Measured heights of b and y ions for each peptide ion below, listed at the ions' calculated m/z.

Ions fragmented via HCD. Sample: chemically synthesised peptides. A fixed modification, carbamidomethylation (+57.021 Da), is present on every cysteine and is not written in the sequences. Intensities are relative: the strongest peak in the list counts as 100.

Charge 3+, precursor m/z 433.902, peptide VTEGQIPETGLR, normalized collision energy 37
```text
[175.119, 92] <y1>,
[201.123, 56] <b2>,
[288.203, 9] <y2>,
[330.166, 13] <b3>,
[336.687, 10] <y6^2+>,
[345.224, 46] <y3>,
[387.187, 15] <b4>,
[446.272, 35] <y4>,
[515.246, 24] <b5>,
[575.315, 28] <y5>,
[672.367, 100] <y6>,
[785.452, 4] <y7>
```

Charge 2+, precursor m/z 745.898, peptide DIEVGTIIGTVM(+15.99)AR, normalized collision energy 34
```text
[175.119, 12] <y1>,
[229.118, 82] <b2>,
[246.156, 5] <y2>,
[358.161, 100] <b3>,
[382.210, 1] <y7^2+>,
[393.191, 6] <y3>,
[492.260, 6] <y4>,
[514.251, 5] <b5>,
[593.308, 8] <y5>,
[615.298, 17] <b6>,
[650.329, 45] <y6>,
[728.383, 3] <b7>,
[763.413, 38] <y7>,
[841.467, 1] <b8>,
[876.497, 8] <y8>,
[977.545, 6] <y9>,
[1034.566, 20] <y10>,
[1133.635, 5] <y11>,
[1262.677, 1] <y12>
```

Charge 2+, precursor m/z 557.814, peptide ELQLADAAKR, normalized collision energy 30
```text
[175.119, 13] <y1>,
[243.134, 11] <b2>,
[303.214, 4] <y2>,
[316.180, 3] <y6^2+>,
[371.193, 31] <b3>,
[372.722, 7] <y7^2+>,
[374.251, 7] <y3>,
[436.751, 28] <y8^2+>,
[445.288, 29] <y4>,
[484.277, 6] <b4>,
[493.293, 13] <y9^2+>,
[555.314, 3] <b5>,
[560.315, 53] <y5>,
[631.352, 100] <y6>,
[670.341, 1] <b6>,
[744.436, 81] <y7>,
[872.495, 34] <y8>
```

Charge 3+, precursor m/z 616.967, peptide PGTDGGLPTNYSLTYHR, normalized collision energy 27
```text
[155.081, 15] <b2>,
[175.119, 19] <y1>,
[238.124, 4] <y3^2+>,
[256.129, 16] <b3>,
[288.648, 9] <y4^2+>,
[312.178, 16] <y2>,
[345.190, 11] <y5^2+>,
[371.156, 34] <b4>,
[388.706, 14] <y6^2+>,
[428.178, 3] <b5>,
[470.238, 15] <y7^2+>,
[475.241, 35] <y3>,
[485.199, 9] <b6>,
[527.259, 9] <y8^2+>,
[576.289, 83] <y4>,
[577.783, 2] <y9^2+>,
[598.283, 86] <b7>,
[626.309, 76] <y10^2+>,
[682.852, 3] <y11^2+>,
[689.373, 56] <y5>,
[695.336, 2] <b8>,
[711.362, 3] <y12^2+>,
[739.873, 18] <y13^2+>,
[776.405, 100] <y6>,
[796.384, 15] <b9>,
[797.386, 14] <y14^2+>,
[837.892, 1] <b16^2+>,
[847.910, 9] <y15^2+>,
[876.421, 20] <y16^2+>,
[910.427, 39] <b10>,
[939.468, 34] <y7>,
[1053.511, 22] <y8>,
[1073.490, 6] <b11>,
[1154.559, 10] <y9>,
[1160.522, 7] <b12>,
[1251.612, 18] <y10>
```

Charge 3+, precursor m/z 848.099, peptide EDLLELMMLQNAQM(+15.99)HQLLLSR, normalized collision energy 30
```text
[175.119, 43] <y1>,
[245.077, 83] <b2>,
[262.151, 36] <y2>,
[358.161, 100] <b3>,
[375.235, 45] <y3>,
[471.245, 12] <b4>,
[488.319, 18] <y4>,
[600.288, 43] <b5>,
[601.403, 18] <y5>,
[606.830, 17] <y10^2+>,
[663.851, 38] <y11^2+>,
[713.372, 13] <b6>,
[727.880, 33] <y12^2+>,
[729.462, 36] <y6>,
[784.422, 76] <y13^2+>,
[849.943, 83] <y14^2+>,
[866.521, 33] <y7>,
[915.463, 88] <y15^2+>,
[972.005, 63] <y16^2+>,
[1036.526, 82] <y17^2+>,
[1093.068, 41] <y18^2+>,
[1141.615, 17] <y9>,
[1326.695, 14] <y11>
```

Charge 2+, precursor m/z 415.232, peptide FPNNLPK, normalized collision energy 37
```text
[147.113, 25] <y1>,
[244.166, 100] <y2>,
[245.128, 4] <b2>,
[341.698, 26] <y6^2+>,
[357.250, 10] <y3>,
[359.171, 1] <b3>,
[471.293, 11] <y4>,
[473.214, 7] <b4>,
[585.336, 32] <y5>,
[682.388, 19] <y6>
```

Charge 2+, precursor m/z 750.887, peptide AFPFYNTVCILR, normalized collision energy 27
```text
[175.119, 2] <y1>,
[219.113, 4] <b2>,
[288.203, 2] <y2>,
[316.166, 2] <b3>,
[401.287, 1] <y3>,
[463.234, 1] <b4>,
[519.774, 1] <y8^2+>,
[561.318, 6] <y4>,
[593.308, 1] <y9^2+>,
[626.297, 1] <b5>,
[641.834, 100] <y10^2+>,
[660.386, 5] <y5>,
[715.368, 4] <y11^2+>,
[740.340, 1] <b6>,
[761.434, 6] <y6>,
[841.388, 1] <b7>,
[875.477, 11] <y7>,
[940.456, 1] <b8>,
[1038.540, 18] <y8>,
[1100.487, 1] <b9>,
[1185.609, 6] <y9>,
[1282.661, 10] <y10>
```

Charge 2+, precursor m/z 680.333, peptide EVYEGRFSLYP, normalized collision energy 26
```text
[116.071, 90] <y1>,
[279.134, 27] <y2>,
[968.484, 20] <y8>,
[1081.531, 81] <b9>,
[1131.547, 27] <y9>,
[1244.595, 100] <b10>
```

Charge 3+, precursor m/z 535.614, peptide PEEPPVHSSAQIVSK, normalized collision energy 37
```text
[147.113, 90] <y1>,
[227.103, 100] <b2>,
[234.145, 88] <y2>,
[333.213, 26] <y3>,
[356.145, 53] <b3>,
[393.693, 12] <b7^2+>,
[437.209, 14] <b8^2+>,
[446.297, 11] <y4>,
[453.198, 27] <b4>,
[478.762, 26] <y9^2+>,
[516.243, 19] <b10^2+>,
[550.251, 11] <b5>,
[576.822, 11] <y11^2+>,
[580.273, 36] <b11^2+>,
[625.349, 82] <y12^2+>,
[649.319, 30] <b6>,
[732.425, 13] <y7>,
[786.378, 15] <b7>,
[819.457, 37] <y8>,
[956.516, 21] <y9>,
[1159.538, 12] <b11>
```

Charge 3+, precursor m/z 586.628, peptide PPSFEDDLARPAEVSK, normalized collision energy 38
```text
[147.113, 100] <y1>,
[195.113, 16] <b2>,
[234.145, 97] <y2>,
[282.145, 17] <b3>,
[333.213, 25] <y3>,
[429.213, 7] <b4>,
[485.788, 23] <y9^2+>,
[533.293, 6] <y5>,
[543.301, 22] <y10^2+>,
[564.770, 10] <b10^2+>,
[630.346, 24] <y6>,
[648.815, 12] <b12^2+>,
[665.336, 31] <y12^2+>,
[673.283, 13] <b6>,
[713.336, 74] <b13^2+>,
[738.870, 31] <y13^2+>,
[762.870, 13] <b14^2+>,
[782.386, 53] <y14^2+>,
[786.447, 11] <y7>,
[788.310, 18] <b7>,
[806.386, 9] <b15^2+>,
[830.912, 24] <y15^2+>,
[857.484, 14] <y8>,
[970.568, 9] <y9>,
[1085.595, 10] <y10>,
[1200.622, 14] <y11>,
[1476.733, 8] <y13>,
[1563.765, 6] <y14>
```

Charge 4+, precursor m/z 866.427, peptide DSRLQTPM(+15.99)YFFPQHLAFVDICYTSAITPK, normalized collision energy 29
```text
[147.113, 15] <y1>,
[244.166, 74] <y2>,
[345.213, 55] <y3>,
[520.758, 24] <y9^2+>,
[529.334, 15] <y5>,
[554.758, 13] <b9^2+>,
[577.300, 11] <y10^2+>,
[600.310, 9] <b5>,
[616.366, 47] <y6>,
[628.292, 21] <b10^2+>,
[701.358, 41] <b6>,
[701.827, 10] <b11^2+>,
[717.414, 81] <y7>,
[732.363, 11] <b18^3+>,
[880.477, 97] <y8>,
[939.454, 19] <b15^2+>,
[945.446, 12] <b8>,
[974.972, 36] <b16^2+>,
[1040.508, 77] <y9>,
[1048.507, 34] <b17^2+>,
[1098.041, 16] <b18^2+>,
[1108.509, 14] <b9>,
[1155.554, 100] <b19^2+>,
[1212.096, 20] <b20^2+>,
[1268.619, 18] <y11>,
[1402.646, 15] <b11>
```

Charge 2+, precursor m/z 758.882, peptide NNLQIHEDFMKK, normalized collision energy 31
```text
[147.113, 17] <y1>,
[229.093, 100] <b2>,
[275.208, 39] <y2>,
[342.177, 83] <b3>,
[470.236, 16] <b4>,
[553.317, 15] <y4>,
[644.840, 24] <y10^2+>,
[668.344, 16] <y5>,
[797.386, 17] <y6>,
[849.421, 16] <b7>,
[934.445, 74] <y7>,
[1047.529, 50] <y8>,
[1111.517, 13] <b9>,
[1175.588, 22] <y9>,
[1288.672, 17] <y10>,
[1370.652, 14] <b11>
```